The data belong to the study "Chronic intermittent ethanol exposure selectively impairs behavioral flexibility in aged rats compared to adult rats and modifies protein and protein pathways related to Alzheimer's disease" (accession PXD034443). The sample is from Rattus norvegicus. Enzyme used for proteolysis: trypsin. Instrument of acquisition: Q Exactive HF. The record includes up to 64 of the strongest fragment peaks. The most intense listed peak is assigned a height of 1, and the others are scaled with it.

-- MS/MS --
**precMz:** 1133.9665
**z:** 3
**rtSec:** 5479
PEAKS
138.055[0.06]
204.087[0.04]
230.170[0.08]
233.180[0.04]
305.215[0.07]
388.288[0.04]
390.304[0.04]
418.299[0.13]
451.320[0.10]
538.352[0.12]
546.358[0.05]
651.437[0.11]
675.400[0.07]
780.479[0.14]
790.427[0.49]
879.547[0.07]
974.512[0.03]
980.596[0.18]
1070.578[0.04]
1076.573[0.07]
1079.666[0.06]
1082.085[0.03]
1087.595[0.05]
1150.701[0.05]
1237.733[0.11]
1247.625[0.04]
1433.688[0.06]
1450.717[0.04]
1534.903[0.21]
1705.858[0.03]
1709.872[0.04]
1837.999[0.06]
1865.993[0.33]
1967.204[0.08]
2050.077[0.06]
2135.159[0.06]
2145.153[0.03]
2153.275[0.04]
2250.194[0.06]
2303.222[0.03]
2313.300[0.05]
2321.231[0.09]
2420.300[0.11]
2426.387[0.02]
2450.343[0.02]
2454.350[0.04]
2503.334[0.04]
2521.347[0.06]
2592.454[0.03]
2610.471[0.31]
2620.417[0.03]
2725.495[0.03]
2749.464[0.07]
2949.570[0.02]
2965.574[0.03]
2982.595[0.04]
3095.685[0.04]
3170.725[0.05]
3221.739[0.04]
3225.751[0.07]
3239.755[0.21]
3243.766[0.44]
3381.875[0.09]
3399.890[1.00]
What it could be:
#1 [TMTpro]-IQEDPSLC[Carbamidomethyl]GEK[TMTpro]PSISAVTVELSK[TMTpro], secure, 99%
Modifications: a TMTpro tag on the N-terminus, carbamidomethylation on C8, a TMTpro tag on K11 and a TMTpro tag on K23
Chemical formula: C130[13C]21H254N30[15N]6O48S
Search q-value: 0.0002
Observed mass: 3398.878 Da
Order taken from the database: P5-S6, G9-E10, P12-S13
Peaks accounted for:
305.215 cleaved tag
390.304 a1
418.299 b1
451.320 y1
538.352 y2
546.358 b2
651.437 y3
675.400 b3
780.479 y4
790.427 b4
879.547 y5
974.512 b6
980.596 y6
1070.578 b7-NH3
1079.666 y7
1082.085 b14++
1087.595 b7
1150.701 y8
1237.733 y9
1247.625 b8
1433.688 b10
1534.903 y12
1837.999 a11
1865.993 b11
1967.204 y13
2050.077 b13
2145.153 b14-H2O
2153.275 y15
2250.194 b15
2303.222 b16-H2O
2313.300 y16
2321.231 b16
2420.300 b17
2426.387 y17
2503.334 b18-H2O
2521.347 b18
2592.454 y19-H2O
2610.471 y19
2620.417 b19
2725.495 y20
2749.464 b20
2949.570 b22
2965.574 y22-NH3
2982.595 y22
3399.890 p